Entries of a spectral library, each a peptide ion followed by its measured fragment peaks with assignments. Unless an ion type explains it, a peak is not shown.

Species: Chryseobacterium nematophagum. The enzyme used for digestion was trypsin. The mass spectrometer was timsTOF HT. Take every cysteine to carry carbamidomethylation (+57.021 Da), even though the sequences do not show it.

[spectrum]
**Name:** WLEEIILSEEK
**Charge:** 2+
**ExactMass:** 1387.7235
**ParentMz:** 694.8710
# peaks
[272.180,227] a2; [276.161,155] y2; [388.165,207] y3-NH3; [411.210,171] b3-H2O; [429.216,245] b3;
[485.262,175] int LEEI; [492.227,661] y4; [558.256,400] b4; [605.318,499] y5; [686.353,533] prec-NH3 2+;
[718.393,674] y6; [831.484,861] y7; [960.526,780] y8; [1071.565,271] y9-H2O; [1089.570,1000] y9;
[1202.647,570] y10
Conf.: high